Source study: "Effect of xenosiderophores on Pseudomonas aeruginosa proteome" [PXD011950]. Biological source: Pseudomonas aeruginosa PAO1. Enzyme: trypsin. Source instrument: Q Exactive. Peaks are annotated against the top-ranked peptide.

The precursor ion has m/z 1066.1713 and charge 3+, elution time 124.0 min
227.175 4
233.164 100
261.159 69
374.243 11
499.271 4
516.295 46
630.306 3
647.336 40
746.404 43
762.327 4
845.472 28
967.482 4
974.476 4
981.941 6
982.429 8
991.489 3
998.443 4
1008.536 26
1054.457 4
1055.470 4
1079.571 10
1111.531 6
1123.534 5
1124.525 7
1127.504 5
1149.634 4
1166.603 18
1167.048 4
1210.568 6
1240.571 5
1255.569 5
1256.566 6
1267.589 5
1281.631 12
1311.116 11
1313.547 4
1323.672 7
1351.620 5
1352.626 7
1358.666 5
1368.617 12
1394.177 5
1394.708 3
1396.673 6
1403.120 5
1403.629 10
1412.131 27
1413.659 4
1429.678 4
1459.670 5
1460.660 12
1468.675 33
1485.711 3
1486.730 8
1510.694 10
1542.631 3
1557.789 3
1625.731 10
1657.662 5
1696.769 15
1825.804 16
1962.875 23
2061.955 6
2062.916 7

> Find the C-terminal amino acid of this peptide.
L/I = leucine or isoleucine.

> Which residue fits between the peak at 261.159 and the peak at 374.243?
A difference of 113.084 is observed; it matches leucine or isoleucine (L/I), residue mass 113.084.

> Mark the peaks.
516.295 y4 | 647.336 y5 | 746.404 y6 | 845.472 y7 | 1008.536 y8 | 1079.571 y9 | 1166.603 y10 | 1281.631 y11 | 1396.673 y12 | 1510.694 y13 | 1625.731 y14 | 1696.769 y15 | 1825.804 y16 | 1962.875 y17 | 981.941 y17 2+ | 2061.955 y18 | 1123.534 y20 2+ | 1167.048 y21 2+ | 1210.568 y22 2+ | 1267.589 y23 2+ | 1311.116 y24 2+ | 1368.617 y25 2+ | 1412.131 y26 2+ | 1468.675 y27 2+ | 261.159 b2 | 374.243 b3 | 499.271 y4-NH3 | 630.306 y5-NH3 | 1403.120 y26-H2O 2+ | 1403.629 y26-NH3 2+ | 1459.670 y27-H2O 2+ | 233.164 a2 | 227.175 internal IL

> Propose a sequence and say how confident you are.
FILSDSNSSALVHEADNDDSAYVVMPMRL (confidence 99%)